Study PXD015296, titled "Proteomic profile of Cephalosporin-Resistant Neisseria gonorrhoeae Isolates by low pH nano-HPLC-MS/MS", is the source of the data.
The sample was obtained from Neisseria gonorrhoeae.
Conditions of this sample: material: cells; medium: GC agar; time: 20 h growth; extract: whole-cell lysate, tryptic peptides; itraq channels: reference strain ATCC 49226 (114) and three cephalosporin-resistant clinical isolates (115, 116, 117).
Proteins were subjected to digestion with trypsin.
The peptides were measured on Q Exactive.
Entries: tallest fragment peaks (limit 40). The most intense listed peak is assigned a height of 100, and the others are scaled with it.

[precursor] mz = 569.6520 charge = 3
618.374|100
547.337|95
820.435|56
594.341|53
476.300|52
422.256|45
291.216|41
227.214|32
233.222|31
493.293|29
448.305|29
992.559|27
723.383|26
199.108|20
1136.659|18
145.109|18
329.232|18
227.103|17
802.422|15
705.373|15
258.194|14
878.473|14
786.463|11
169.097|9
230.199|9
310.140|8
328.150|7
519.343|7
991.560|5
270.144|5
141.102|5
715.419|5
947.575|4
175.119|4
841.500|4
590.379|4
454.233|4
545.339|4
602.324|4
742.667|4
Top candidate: (itraq4)-IAFAAPATPETAMK(itraq4) (prob. 99%)
Modifications: an iTRAQ 4-plex tag on the N-terminus and an iTRAQ 4-plex tag on K14; Formula: C72[13C]6H127N17[15N]2O21S; Calculated mass: 1705.9317 Da; Matched intensity: 81%; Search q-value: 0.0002; Neutral mass: 1705.934 Da; Residues the ladder does not order: P6-A7
Peak labels:
141.102	internal AP-CO
145.109	cleaved tag
169.097	internal AP
199.108	internal TP
227.103	internal PE
230.199	a1
258.194	b1
270.144	internal PAT
291.216	y1
310.140	internal TPE-H2O
328.150	internal TPE
329.232	b2
422.256	y2
448.305	a3
476.300	b3
493.293	y3
519.343	a4
547.337	b4
590.379	a5
594.341	y4
618.374	b5
705.373	y5-H2O
723.383	y5
786.463	b7
802.422	y6-H2O
820.435	y6